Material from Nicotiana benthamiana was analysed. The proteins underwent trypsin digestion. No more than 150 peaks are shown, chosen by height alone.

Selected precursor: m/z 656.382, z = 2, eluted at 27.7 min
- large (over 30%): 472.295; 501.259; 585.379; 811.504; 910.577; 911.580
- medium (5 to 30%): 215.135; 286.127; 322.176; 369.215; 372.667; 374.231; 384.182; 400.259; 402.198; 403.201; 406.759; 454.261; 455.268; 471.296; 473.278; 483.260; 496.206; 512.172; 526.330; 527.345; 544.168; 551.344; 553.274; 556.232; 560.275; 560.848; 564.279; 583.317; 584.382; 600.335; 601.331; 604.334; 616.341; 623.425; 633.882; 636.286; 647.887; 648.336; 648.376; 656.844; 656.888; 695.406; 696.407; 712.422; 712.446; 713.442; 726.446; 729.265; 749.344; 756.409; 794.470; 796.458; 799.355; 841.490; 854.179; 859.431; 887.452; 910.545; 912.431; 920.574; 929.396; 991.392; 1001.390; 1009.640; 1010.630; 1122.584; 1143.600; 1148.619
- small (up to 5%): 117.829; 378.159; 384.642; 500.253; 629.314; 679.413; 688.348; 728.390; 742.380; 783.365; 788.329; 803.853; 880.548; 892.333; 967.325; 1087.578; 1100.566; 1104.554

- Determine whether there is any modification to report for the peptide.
  The answer is no.

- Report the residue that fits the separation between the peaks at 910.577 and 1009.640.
  The step is 99.063; valine (V) has residue mass 99.068 and matches it.

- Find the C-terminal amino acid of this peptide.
  The residue is lysine (K).

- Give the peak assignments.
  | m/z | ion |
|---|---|
| 384.182 | b4-H2O |
| 402.198 | b4 |
| 403.201 | b4 M+1 |
| 454.261 | y4-NH3 |
| 471.296 | y4 |
| 483.260 | b5-H2O |
| 501.259 | b5 |
| 560.848 | y10-NH3²⁺ |
| 583.317 | b6-NH3 |
| 584.382 | y5 |
| 600.335 | b6 |
| 695.406 | y6-NH3 |
| 696.407 | y6-NH3 M+1 |
| 712.446 | y6 |
| 728.390 | b7 |
| 794.470 | y7-NH3 |
| 811.504 | y7 |
| 841.490 | b8 |
| 910.577 | y8 |
| 911.580 | y8 M+1 |
| 1009.640 | y9 |
| 1148.619 | b11-NH3 |

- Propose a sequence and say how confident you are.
  SSQVVVQLPLNK
Reliability: 0.99

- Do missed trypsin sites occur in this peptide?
  No missed sites.

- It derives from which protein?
  protein-serine/threonine phosphatase (LOC104247920, A0A1U7YK60, Nicotiana sylvestris), residues 187 to 198.

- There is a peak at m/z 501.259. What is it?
  It is b5 at m/z 501.259: the first 5 residues (SSQVV), charge 1+.